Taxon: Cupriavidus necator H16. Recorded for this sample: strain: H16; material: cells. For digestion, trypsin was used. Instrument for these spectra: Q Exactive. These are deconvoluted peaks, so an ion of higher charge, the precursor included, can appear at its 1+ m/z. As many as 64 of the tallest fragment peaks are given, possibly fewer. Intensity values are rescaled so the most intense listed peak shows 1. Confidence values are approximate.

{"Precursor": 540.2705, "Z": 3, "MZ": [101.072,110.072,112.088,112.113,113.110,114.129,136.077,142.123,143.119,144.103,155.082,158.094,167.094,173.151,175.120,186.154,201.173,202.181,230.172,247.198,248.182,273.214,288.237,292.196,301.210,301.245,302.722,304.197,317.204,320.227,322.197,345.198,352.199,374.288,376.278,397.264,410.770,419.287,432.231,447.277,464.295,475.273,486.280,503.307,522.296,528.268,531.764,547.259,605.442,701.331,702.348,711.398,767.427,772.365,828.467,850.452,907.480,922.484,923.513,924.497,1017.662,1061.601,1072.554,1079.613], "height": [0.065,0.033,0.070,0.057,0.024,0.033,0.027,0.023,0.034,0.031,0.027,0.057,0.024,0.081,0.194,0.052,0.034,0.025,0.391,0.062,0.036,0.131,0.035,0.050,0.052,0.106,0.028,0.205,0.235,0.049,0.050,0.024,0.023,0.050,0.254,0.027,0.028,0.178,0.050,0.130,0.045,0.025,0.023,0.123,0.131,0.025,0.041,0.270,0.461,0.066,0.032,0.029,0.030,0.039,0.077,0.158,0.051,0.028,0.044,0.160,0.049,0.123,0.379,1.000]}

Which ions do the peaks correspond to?
* 175.12 = y1
* 503.31 = y4
* 1072.55 = y10
* 317.20 = b1
* 432.23 = b2
* 547.26 = b3
* 701.33 = b5
* 772.37 = b6
* 158.09 = y1-NH3
* 486.28 = y4-NH3
* 528.27 = y10-NH3^2
* 101.07 = immonium Q
* 112.09 = immonium R-NH3
* 230.17 = tag ion

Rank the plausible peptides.
(+229.16)-SDDPGAQTDATRR
How sure: almost certain

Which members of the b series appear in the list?
b1, b2, b3, b5 and b6.

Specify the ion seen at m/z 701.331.
Ion: b5. m/z: 701.331. Corresponds to the first 5 residues (SDDPG), charge 1+.

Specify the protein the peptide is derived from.
Intracellular protease/amidase (H16_B2498, Q0JY94), residues 57 to 69.